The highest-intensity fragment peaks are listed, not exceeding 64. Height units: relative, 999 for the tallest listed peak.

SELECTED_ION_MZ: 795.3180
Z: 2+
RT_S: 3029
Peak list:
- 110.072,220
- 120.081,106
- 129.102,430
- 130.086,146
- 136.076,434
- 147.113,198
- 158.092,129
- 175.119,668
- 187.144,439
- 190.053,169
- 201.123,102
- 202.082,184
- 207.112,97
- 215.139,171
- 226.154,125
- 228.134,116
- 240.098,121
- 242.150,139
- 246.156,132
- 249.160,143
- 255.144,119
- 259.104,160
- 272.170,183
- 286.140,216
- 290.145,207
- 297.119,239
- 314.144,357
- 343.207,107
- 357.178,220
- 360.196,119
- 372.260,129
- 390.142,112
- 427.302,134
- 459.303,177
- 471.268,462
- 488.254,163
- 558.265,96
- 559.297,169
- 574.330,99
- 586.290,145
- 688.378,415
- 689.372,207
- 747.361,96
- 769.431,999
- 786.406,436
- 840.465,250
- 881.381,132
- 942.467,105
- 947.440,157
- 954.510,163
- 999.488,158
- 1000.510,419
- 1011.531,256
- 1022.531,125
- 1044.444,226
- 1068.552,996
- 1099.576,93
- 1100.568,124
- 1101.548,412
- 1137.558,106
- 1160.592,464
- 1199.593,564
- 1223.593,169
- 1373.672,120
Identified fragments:
y1 +R 175.12
y2 +D 290.15
y7 881.38
y8 +Y 1044.44
b1 +(ac)-M(ox) 190.05
y1-NH3 158.09
b2-CH4SO 240.10
a3 390.14
Y immonium 136.08
Peptide matches:
1) (ac)-M(ox)NNQYNYQADDR: highly likely
PTMs: acetylation on the N-terminus and oxidation on M1; Monoisotopic mass: 1588.6212 Da; Bond coverage: 5 of 11; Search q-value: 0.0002
Probably mixed in: QIIVDHVPDDGVKR [z=2] - b2 242.15, y4 459.30, y5 574.33, y7 786.41, y9 1022.53, y10 1137.56

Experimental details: Sample: Schistosoma mansoni. Digest: trypsin.